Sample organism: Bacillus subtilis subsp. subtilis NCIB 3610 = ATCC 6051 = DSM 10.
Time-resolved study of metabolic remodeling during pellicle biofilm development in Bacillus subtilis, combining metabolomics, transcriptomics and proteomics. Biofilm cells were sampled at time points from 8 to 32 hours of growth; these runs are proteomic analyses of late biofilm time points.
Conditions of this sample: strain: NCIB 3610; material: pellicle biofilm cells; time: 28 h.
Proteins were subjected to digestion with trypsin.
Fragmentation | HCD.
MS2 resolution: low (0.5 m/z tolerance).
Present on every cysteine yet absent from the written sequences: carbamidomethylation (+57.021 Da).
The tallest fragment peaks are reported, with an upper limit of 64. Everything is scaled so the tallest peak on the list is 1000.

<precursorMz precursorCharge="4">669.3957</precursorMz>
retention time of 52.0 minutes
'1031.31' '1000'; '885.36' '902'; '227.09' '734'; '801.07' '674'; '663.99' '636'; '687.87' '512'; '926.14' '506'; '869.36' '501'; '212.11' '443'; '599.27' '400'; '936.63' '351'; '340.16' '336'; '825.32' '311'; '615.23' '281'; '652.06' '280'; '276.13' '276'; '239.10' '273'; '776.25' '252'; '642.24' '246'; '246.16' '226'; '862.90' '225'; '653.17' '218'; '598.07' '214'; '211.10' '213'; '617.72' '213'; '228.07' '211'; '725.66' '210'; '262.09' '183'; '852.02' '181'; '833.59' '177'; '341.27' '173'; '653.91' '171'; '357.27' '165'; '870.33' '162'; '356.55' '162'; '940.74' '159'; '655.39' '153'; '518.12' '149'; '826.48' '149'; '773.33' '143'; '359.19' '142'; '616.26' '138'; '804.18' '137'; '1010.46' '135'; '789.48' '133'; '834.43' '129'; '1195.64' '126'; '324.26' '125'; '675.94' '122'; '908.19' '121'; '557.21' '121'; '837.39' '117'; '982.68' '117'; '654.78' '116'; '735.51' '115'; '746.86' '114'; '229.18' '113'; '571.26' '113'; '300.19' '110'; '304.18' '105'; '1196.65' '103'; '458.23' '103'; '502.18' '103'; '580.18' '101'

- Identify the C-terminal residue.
  Lysine (K)

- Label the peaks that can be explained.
  246.16 is y2, 359.19 is y3, 1195.64 is y10, 776.25 is y13^2, 833.59 is y14^2, 869.36 is y15^2, 687.87 is y18^3, 276.13 is b2, 502.18 is b4, 615.23 is b5, 356.55 is b6^2, 825.32 is b7, 655.39 is y11^2 or y17^3, 616.26 is b5+i, 826.48 is b7+i, 1196.65 is y10+i

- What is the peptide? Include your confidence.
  {"M(ox)KPEIPLLADNKIPIRDELLLVK": "99%"}

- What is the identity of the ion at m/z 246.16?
  The ion y2 accounts for m/z 246.16: the last 2 residues (VK), charge 1+.